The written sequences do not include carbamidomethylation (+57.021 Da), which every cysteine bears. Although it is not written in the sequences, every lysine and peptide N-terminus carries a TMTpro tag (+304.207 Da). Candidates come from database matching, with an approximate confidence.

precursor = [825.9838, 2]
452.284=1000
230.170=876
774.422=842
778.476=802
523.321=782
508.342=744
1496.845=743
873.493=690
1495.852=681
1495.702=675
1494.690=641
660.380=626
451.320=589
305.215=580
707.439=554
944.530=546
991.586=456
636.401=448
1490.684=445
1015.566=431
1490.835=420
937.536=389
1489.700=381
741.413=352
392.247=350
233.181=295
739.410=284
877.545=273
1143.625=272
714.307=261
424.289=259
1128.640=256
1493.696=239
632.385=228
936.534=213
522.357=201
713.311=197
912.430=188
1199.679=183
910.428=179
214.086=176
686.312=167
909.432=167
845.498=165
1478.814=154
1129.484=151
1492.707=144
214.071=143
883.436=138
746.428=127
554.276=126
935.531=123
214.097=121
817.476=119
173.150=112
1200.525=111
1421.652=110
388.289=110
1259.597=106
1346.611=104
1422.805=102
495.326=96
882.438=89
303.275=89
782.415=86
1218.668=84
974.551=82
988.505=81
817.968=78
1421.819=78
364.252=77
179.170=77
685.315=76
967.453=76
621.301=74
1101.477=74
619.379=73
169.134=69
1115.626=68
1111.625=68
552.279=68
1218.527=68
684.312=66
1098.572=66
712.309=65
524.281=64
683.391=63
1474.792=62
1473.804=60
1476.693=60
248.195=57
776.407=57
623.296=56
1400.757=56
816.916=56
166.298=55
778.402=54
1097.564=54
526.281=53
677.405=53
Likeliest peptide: FAHNVAAQGK
Est. probability: 99%
Chemical formula: C62[13C]14H121N17[15N]4O19; Error: +1.9 ppm; Explained intensity: 47%; Cleavages seen: 9 of 9; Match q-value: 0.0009; Protein match: Rab GDP dissociation inhibitor beta (GDI2, P50395); Organism: Homo sapiens; Observed mass: 1649.953 Da; Order not fixed by the main ion series: none
Peak assignments: 451.320 y1+, 508.342 y2+, 636.401 y3+, 707.439 y4+, 778.476 y5+, 877.545 y6+, 991.586 y7+, 1128.640 y8+, 1199.679 y9+, 452.284 b1+, 523.321 b2+, 660.380 b3+, 774.422 b4+, 873.493 b5+, 944.530 b6+, 1015.566 b7+, 1143.625 b8+, 619.379 y3-NH3+, 1111.625 y8-NH3+, 424.289 a1+, 495.326 a2+, 632.385 a3+, 746.428 a4+, 845.498 a5+, 1115.626 a8+, 817.476 precursor-NH3++, 305.215 cleaved tag

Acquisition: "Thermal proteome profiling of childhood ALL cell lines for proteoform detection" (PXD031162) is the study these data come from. This sample is of Homo sapiens origin. Experimental condition: material: cells; health: childhood B cell precursor acute lymphoblastic leukemia; extract: soluble protein after heat treatment; fraction: 57. Digestion enzyme: trypsin. Instrument: Q Exactive HF (fragmentation by HCD).